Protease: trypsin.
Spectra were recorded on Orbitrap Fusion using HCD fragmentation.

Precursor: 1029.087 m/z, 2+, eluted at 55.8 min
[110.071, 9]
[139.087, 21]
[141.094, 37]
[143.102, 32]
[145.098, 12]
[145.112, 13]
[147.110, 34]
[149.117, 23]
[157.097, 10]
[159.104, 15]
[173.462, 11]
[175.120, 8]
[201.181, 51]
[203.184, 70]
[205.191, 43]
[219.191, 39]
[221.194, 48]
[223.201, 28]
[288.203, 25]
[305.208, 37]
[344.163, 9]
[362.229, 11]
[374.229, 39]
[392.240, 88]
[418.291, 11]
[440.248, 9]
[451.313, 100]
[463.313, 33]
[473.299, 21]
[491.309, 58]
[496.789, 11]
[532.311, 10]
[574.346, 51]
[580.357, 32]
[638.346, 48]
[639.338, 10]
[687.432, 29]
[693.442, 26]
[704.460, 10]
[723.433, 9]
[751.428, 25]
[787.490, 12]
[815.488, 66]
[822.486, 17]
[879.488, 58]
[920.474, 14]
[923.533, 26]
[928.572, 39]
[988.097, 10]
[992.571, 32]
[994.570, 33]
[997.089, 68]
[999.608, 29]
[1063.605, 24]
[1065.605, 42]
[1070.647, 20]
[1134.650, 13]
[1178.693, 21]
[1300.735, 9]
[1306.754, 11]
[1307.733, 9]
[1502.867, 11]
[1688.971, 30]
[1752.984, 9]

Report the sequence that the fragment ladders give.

Precursor m/z 1029.087, charge 2+, neutral mass 2056.159 Da.

The y-ion series, read from the C-terminus, with a start of 19.018 (water plus a proton):
y1 451.313: +432.295 = K(+304.21)
y2 580.357: +129.044 = E
y3 693.442: +113.085 = L/I
y4 822.486: +129.044 = E
y5 923.533: +101.047 = T
y6 994.570: +71.037 = A
y7 1065.605: +71.035 = A
y8 1178.693: +113.088 = L/I
y9 1306.754: +128.061 = Q
Gap between the last y ion and the whole peptide (MH+): 750.41 = an unassigned stretch

b ions in order from the N-terminus, measured from a proton (1.007):
b1 392.240: +391.233 = S with the terminal +304.21
b2 491.309: +99.069 = V
b3 638.346: +147.037 = M(+15.99)
b4 751.428: +113.082 = L/I
b5 879.488: +128.060 = Q
b6 992.571: +113.083 = L/I
b7 1063.605: +71.034 = A
b8 1134.650: +71.045 = A

Peptide: (+304.21)-SVM(+15.99)LQIAATELEK(+304.21) | calculated mass: 2056.170 Da. The steps do not tell L from I, so the letters chosen there are not shown by the ladders.

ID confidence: firm
Interpreted peaks:
451.313 → y1
580.357 → y2
693.442 → y3
822.486 → y4
923.533 → y5
994.570 → y6
1065.605 → y7
1178.693 → y8
1306.754 → y9
392.240 → b1
491.309 → b2
638.346 → b3
751.428 → b4
879.488 → b5
992.571 → b6
1063.605 → b7
1134.650 → b8
1502.867 → y11-CH4SO
473.299 → b2-H2O
574.346 → b3-CH4SO
687.432 → b4-CH4SO
815.488 → b5-CH4SO
928.572 → b6-CH4SO
999.608 → b7-CH4SO
1070.647 → b8-CH4SO
1300.735 → b10-CH4SO
463.313 → a2
723.433 → a4
997.089 → precursor-CH4SO++